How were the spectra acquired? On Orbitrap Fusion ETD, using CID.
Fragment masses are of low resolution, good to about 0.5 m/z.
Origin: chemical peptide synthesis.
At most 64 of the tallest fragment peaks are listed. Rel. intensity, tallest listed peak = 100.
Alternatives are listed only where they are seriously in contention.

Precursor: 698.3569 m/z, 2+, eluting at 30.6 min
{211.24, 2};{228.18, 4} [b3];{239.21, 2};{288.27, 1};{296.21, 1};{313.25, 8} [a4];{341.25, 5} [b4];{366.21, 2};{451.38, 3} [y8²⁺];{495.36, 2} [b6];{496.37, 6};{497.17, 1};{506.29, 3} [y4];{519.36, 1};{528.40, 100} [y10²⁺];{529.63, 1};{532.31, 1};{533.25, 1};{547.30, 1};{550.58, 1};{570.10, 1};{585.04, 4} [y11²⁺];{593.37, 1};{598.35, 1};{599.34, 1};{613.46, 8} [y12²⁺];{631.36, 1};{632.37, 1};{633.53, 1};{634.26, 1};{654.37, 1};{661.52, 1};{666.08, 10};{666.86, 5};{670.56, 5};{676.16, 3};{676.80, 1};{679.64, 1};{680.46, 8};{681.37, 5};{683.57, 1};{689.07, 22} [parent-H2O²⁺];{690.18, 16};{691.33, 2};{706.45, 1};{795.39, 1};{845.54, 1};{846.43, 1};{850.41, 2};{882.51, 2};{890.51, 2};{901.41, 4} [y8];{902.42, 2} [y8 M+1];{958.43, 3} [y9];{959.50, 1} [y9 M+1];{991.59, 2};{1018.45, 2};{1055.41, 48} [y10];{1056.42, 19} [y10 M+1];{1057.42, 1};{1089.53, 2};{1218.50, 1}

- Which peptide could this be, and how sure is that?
  GIGLPGPNPSPM[Oxidation]SR (prob. 0.99)

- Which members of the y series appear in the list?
  y4, y8, y9, y10, y11 and y12.

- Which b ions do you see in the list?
  b3, b4 and b6.